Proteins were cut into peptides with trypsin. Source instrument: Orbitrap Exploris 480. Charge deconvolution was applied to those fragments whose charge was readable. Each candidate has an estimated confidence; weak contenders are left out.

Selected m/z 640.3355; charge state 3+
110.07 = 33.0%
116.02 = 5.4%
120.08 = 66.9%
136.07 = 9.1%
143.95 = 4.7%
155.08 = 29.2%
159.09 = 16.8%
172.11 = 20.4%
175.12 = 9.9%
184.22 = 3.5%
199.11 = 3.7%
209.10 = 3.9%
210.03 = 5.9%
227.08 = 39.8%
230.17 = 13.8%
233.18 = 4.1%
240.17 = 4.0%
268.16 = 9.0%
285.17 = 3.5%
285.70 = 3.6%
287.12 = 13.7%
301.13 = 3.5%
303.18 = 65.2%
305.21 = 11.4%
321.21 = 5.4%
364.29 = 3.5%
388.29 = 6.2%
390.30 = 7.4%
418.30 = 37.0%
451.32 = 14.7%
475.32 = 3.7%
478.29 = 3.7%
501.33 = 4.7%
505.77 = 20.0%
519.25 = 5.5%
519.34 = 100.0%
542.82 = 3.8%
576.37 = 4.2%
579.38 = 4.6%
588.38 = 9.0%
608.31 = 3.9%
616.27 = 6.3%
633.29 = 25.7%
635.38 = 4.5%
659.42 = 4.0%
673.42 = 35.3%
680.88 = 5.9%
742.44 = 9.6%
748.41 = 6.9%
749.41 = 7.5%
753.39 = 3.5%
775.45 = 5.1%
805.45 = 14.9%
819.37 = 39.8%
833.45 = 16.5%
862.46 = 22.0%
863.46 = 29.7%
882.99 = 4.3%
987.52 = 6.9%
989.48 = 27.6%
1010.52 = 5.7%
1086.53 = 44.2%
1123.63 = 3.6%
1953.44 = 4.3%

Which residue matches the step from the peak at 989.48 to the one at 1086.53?
The two peaks differ by 97.05; this matches proline (P), residue mass 97.05.

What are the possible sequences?
[TMTpro]-ITPGC[Carbamidomethyl]PGLWNTDQR
Confidence in the match: probable

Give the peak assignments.
175.12 (y1) | 303.18 (y2) | 519.25 (y4) | 633.29 (y5) | 819.37 (y6) | 989.48 (y8) | 1086.53 (y9) | 418.30 (b1) | 519.34 (b2) | 673.42 (b4) | 833.45 (b5) | 987.52 (b7) | 285.17 (y2-H2O) | 616.27 (y5-NH3) | 501.33 (b2-H2O) | 390.30 (a1) | 805.45 (a5) | 155.08 (internal-PG) | 199.11 (internal-TP) | 268.16 (internal-PGL) | 301.13 (internal-WN) | 159.09 (imm W) | 305.21 (intact tag)

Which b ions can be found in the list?
b1, b2, b4, b5 and b7.